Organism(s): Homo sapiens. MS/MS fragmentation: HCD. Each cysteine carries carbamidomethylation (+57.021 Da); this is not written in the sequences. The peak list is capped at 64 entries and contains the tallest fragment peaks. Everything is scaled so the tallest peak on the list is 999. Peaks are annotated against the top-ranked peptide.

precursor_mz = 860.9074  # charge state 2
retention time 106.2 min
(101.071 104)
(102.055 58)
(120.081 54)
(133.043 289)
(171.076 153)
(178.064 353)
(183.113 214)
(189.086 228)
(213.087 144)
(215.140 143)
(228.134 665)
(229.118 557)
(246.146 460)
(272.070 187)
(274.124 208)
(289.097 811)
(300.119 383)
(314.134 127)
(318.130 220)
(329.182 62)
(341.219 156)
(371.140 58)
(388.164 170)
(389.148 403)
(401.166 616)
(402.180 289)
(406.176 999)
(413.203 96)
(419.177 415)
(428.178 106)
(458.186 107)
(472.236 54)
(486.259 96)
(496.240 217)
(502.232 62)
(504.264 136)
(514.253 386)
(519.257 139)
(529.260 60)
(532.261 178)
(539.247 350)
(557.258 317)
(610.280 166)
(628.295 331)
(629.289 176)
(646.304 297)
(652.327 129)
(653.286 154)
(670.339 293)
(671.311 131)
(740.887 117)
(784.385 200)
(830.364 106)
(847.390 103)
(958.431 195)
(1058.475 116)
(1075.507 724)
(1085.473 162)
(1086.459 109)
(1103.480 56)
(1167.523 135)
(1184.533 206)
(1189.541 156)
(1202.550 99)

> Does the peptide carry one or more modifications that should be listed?
The answer is no.

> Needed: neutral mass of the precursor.
With 1.00728 as the proton mass, (m/z − 1.00728) × 2 = 1719.800 Da.

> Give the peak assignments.
406.176: y3, 289.097: int(CQ), 1075.507: y10, 228.134: y2-H2O, 401.166: b4-H2O, 229.118: y2-NH3, 246.146: y2, 419.177: b4, 389.148: y3-NH3, 514.253: b5-H2O, 300.119: b3-H2O, 628.295: b6-H2O, 557.258: int(PTDGSV), 646.304: b6, 133.043: imm. C(cam), 402.180: int(ICQ), 189.086: b2, 318.130: b3, 274.124: int(IC), 1184.533: b12-H2O, 532.261: b5, 388.164: y3-H2O, 1085.473: b11-H2O, 1189.541: y11, 171.076: b2-H2O, 215.140: int(TI), 519.257: y4, 504.264: a5, 314.134: int(PTD), 1058.475: y10-NH3, 1086.459: b11-NH3, 458.186: int(PTDGS), 428.178: int(NPTD), 101.071: imm. Q, 1202.550: b12, 329.182: int(TIN), 502.232: y4-NH3, 102.055: imm. E, 1103.480: b11

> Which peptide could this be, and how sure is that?
TSETINPTDGSVICQV
Probability: 0.99